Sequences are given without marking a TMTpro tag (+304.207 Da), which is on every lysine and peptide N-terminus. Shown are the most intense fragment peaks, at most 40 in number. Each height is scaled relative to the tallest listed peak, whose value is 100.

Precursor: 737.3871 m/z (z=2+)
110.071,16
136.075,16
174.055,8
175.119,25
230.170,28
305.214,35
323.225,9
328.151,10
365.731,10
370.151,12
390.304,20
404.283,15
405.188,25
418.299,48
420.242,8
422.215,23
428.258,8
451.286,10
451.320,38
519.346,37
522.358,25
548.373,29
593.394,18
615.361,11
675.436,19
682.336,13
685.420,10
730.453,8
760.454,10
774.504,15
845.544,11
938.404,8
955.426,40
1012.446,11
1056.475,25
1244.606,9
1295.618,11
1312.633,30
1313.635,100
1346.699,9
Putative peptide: LTPSGYEW(kyn)GR
Posterior probability: 0.90
Mods: oxidation to kynurenine on W8 | Precursor error: +0.8 ppm | Explained intensity: 39% | Cleavages seen: 5 of 9 | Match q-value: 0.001 | Source protein: Pre-mRNA-processing-splicing factor 8 (Prpf8, Q99PV0) | Location: 2230-2239 | Protein's organism: Mus musculus | Measured neutral mass: 1472.760 Da
Peak annotations: 175.119 [y1 +R]; 422.215 [y3 +W(kyn)G]; 955.426 [y8]; 1056.475 [y9 +T]; 418.299 [b1 +L]; 519.346 [b2 +T]; 760.454 [b5 +PSG]; 405.188 [y3-NH3]; 938.404 [y8-NH3]; 685.420 [b4-H2O]; 390.304 [a1]; 136.075 [Imm-Y]; 305.214 [intact tag]

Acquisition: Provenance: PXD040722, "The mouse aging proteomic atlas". The sample derives from Mus musculus. Conditions of this sample: strain: C57BL/6J; genotype: wild type; mixed in run: ages 6, 15, 24 and 30 months. Cleavage enzyme: trypsin. The experiment used Orbitrap Fusion Lumos as its mass spectrometer.